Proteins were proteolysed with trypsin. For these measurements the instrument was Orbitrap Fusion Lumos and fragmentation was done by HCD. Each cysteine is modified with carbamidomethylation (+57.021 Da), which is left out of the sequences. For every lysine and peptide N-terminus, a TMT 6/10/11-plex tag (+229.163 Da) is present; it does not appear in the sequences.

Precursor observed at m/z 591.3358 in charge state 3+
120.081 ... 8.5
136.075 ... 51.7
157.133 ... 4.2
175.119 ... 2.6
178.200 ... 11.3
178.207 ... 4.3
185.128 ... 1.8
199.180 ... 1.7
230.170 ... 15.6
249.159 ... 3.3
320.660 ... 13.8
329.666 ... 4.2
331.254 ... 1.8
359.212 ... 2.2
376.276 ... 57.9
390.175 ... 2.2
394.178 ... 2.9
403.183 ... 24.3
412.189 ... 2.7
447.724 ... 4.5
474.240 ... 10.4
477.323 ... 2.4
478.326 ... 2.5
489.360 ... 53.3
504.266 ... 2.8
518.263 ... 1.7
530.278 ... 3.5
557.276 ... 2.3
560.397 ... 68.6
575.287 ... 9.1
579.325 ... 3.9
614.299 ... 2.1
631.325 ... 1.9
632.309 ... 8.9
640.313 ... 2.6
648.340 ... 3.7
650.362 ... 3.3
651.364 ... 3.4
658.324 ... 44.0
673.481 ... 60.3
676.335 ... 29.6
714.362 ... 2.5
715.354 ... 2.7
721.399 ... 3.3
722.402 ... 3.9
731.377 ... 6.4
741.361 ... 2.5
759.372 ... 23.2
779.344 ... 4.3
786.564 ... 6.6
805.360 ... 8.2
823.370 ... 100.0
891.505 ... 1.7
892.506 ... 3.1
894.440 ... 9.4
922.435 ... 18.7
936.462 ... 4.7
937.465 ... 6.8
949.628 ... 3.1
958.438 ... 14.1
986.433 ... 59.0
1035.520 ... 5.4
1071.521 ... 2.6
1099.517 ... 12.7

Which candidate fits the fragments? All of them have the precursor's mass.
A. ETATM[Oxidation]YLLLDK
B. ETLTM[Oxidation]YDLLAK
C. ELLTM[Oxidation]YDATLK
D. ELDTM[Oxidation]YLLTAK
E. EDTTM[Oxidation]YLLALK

It's E: EDTTM[Oxidation]YLLALK. b and y ions with a match: 2 for A, 5 for B, 3 for C, 2 for D and 13 for E.

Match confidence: confident, 99%
Assignments: 136.075 = immonium Y; 157.133 = LA-CO internal; 185.128 = LA internal; 230.170 = cleaved tag; 359.212 = b1; 376.276 = y1; 474.240 = b2; 489.360 = y2; 557.276 = b3-H2O; 560.397 = y3; 575.287 = b3; 648.340 = a4; 658.324 = b4-H2O; 673.481 = y4; 676.335 = b4; 759.372 = b5-CH4SO; 786.564 = y5; 805.360 = b5-H2O; 823.370 = b5; 922.435 = b6-CH4SO; 949.628 = y6; 958.438 = a6; 986.433 = b6; 1035.520 = b7-CH4SO; 1071.521 = a7; 1099.517 = b7
Apparently also in the isolation window: ANDTTFGLAAGVFTR, charge 3, m/z 590.65; its peaks: 175.119 = y1; 530.278 = b3; 579.325 = y5; 631.325 = b4; 650.362 = y6; 721.399 = y7; 891.505 = y9; 936.462 = b7